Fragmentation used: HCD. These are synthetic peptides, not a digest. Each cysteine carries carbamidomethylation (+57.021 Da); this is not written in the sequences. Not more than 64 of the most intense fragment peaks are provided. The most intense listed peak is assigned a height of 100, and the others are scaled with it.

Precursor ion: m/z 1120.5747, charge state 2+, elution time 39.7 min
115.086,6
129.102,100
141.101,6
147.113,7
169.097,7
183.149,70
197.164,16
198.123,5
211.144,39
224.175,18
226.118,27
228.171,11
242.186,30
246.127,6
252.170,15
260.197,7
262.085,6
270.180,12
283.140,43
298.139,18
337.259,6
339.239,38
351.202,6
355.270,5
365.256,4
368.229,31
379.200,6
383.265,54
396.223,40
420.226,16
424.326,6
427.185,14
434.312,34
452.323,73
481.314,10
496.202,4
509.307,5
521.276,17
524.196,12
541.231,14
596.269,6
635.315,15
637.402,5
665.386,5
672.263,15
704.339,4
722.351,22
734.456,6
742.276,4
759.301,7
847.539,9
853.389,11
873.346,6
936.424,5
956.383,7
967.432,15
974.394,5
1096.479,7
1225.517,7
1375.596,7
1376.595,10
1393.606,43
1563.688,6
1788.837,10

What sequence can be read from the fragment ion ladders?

The neutral mass of the precursor (m/z 1120.5747, 2+) is 2239.135 Da.

y fragments, read from the C-terminus, starting with one water and one proton (19.018):
y1 147.113: +128.095 = K
y2 260.197: +113.084 = L/I
y3 420.226: +160.029 = C(+57.02)
y4 521.276: +101.050 = T
y5 635.315: +114.039 = N
y6 722.351: +87.036 = S
y7 853.389: +131.038 = M
y8 967.432: +114.043 = N
y9 1096.479: +129.047 = E
y10 1225.517: +129.038 = E
y12 1393.606: +168.089 = possibly A + P
y(n) 1788.837: +395.231 = an open gap
Last y -> MH+ (whole peptide): 451.31 = an open gap

b ions, from the N-terminus, starting at a proton (1.007):
b2 211.144: +210.137 = possibly L/I + P
b3 339.239: +128.095 = K
b4 452.323: +113.084 = L/I
b(n) 734.456: +282.133 = an open gap
b(n) 847.539: +113.083 = L/I

Partial sequence: [210.137]KL[282.133]L[168.089]EENMSNTCLK. L is written for L/I.

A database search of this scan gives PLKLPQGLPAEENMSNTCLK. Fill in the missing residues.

PL accounts for the 210.137 gap (calc. 210.137).
PQG accounts for the 282.133 gap (calc. 282.133).
PA accounts for the 168.089 gap (calc. 168.090).
Its calculated mass is 2239.134 Da, and the precursor gives 2239.135.

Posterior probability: 99%
Marked peaks:
* 129.10 = y1-H2O
* 141.10 = internal-PA-CO
* 147.11 = y1
* 169.10 = internal-PA
* 183.15 = a2
* 198.12 = internal-PQ-CO
* 211.14 = b2
* 226.12 = internal-PQ
* 242.19 = y2-H2O
* 260.20 = y2
* 262.09 = internal-TC
* 283.14 = internal-PQG
* 298.14 = internal-PAE
* 339.24 = b3
* 355.27 = internal-LKL
* 396.22 = internal-LPQG
* 420.23 = y3
* 424.33 = a4
* 427.19 = internal-PAEE
* 434.31 = b4-H2O
* 452.32 = b4
* 521.28 = y4
* 635.32 = y5
* 672.26 = internal-PAEENM
* 704.34 = y6-H2O
* 722.35 = y6
* 734.46 = b7
* 847.54 = b8
* 853.39 = y7
* 967.43 = y8
* 1096.48 = y9
* 1225.52 = y10
* 1375.60 = y12-H2O
* 1376.60 = y12-H2O iso1
* 1393.61 = y12
* 1788.84 = y16